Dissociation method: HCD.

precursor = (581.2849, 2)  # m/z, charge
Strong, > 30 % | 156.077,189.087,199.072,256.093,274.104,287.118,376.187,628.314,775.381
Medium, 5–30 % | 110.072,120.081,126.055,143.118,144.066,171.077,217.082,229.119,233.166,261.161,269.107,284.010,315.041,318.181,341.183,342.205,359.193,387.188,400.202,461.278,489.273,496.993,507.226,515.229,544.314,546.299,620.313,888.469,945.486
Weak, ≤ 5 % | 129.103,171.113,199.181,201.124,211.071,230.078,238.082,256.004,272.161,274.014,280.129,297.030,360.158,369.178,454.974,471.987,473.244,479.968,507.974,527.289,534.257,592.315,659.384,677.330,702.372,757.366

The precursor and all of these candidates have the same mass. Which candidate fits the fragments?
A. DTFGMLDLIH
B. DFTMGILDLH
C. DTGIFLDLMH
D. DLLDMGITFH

It is C, DTGIFLDLMH. Matched b and y ions: 4 for A, 1 for B, 13 for C and 3 for D.

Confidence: near certain
Fragment assignments:
256.093 → b3-H2O
775.381 → y6
156.077 → y1
274.104 → b3
189.087 → a2
287.118 → y2
199.072 → b2-H2O
628.314 → y5
376.187 → int. FLD
359.193 → a4
515.229 → y4
120.081 → imm. F
217.082 → b2
143.118 → int. GI-CO
945.486 → y8
400.202 → y3
489.273 → int. IFLD
110.072 → imm. H
387.188 → b4
233.166 → int. IF-CO
261.161 → int. IF
342.205 → int. LDL
888.469 → y7
269.107 → y2-H2O
318.181 → int. GIF
229.119 → int. LD
757.366 → y6-H2O
171.113 → int. GI
201.124 → int. LD-CO
369.178 → b4-H2O
360.158 → int. DLM
534.257 → b5
272.161 → int. TGI
473.244 → y8^2